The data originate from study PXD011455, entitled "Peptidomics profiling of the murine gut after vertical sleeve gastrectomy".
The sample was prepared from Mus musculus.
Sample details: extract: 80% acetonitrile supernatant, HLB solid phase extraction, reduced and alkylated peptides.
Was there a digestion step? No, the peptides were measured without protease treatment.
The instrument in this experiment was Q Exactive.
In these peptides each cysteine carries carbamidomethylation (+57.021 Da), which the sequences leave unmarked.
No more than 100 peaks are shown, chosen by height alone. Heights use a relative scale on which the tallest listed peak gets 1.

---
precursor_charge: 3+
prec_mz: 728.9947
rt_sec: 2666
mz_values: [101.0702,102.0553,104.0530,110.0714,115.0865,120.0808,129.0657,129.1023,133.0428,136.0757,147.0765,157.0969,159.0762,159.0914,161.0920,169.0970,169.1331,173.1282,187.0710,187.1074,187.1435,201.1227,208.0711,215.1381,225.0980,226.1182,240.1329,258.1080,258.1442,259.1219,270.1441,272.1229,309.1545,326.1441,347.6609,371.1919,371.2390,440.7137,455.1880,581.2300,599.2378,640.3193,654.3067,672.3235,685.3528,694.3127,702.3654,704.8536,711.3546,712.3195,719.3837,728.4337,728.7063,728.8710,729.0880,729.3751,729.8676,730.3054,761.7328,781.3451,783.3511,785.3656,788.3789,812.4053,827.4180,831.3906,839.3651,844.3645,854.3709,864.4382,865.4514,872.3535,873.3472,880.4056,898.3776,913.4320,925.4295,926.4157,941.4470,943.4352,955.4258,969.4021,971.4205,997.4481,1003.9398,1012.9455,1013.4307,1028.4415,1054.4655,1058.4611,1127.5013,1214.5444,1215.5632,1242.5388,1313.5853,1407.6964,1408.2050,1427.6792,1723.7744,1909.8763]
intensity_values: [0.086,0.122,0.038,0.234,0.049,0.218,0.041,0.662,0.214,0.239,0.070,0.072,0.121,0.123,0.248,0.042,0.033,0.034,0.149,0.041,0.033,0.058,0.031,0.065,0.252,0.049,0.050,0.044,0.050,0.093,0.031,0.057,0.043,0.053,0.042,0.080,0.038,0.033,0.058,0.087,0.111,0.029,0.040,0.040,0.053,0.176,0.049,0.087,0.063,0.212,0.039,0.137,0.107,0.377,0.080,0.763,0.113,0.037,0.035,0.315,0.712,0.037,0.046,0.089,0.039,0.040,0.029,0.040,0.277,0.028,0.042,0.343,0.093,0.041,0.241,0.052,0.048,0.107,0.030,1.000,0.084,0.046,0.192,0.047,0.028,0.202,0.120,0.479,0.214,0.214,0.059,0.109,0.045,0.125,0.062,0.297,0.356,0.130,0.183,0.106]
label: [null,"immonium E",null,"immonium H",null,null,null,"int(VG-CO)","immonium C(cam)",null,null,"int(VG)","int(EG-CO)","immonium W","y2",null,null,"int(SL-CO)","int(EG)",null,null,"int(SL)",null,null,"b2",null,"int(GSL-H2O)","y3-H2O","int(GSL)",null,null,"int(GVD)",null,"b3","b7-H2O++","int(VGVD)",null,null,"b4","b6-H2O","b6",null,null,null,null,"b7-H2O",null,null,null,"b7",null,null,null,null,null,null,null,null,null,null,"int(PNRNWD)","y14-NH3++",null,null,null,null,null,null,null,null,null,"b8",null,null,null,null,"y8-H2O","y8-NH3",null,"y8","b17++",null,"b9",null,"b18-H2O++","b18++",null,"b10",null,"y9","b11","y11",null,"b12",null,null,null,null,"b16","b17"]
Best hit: SHTEGSLCVGVDPNRNWDAA
Probability: 0.99
PTMs: only the fixed ones | Bond coverage: 13 of 19 | Organism: Mus musculus | Precursor neutral mass: 2183.962 Da